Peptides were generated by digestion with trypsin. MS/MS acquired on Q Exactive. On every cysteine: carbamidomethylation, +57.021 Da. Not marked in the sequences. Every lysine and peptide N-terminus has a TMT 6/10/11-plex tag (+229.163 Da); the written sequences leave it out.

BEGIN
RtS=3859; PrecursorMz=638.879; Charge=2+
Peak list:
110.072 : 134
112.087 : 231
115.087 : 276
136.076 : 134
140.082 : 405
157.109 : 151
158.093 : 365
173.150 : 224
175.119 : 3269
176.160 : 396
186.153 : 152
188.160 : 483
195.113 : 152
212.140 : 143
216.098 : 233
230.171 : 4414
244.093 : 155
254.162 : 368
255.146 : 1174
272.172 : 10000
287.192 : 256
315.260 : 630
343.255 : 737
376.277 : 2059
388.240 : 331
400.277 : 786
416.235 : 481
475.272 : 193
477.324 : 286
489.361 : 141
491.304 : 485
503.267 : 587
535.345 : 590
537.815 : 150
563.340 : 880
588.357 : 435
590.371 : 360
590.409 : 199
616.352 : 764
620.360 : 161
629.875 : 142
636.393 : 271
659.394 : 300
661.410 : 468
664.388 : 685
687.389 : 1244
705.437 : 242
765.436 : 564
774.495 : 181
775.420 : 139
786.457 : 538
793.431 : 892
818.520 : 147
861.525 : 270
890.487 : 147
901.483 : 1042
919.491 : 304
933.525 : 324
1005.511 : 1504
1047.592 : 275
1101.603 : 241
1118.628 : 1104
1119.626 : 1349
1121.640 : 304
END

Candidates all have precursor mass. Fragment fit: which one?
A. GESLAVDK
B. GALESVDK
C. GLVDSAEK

Option A. Matched b and y fragment ions: 13 for A, 7 for B and 4 for C.

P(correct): 99%
Identified fragments: 230.17 whole tag; 287.19 b1; 376.28 y1; 388.24 a2; 416.24 b2; 475.27 a3; 491.30 y2; 503.27 b3; 588.36 a4; 590.37 y3; 616.35 b4; 629.88 precursor-H2O 2+; 659.39 a5; 661.41 y4; 687.39 b5; 774.50 y5; 786.46 b6; 861.53 y6; 901.48 b7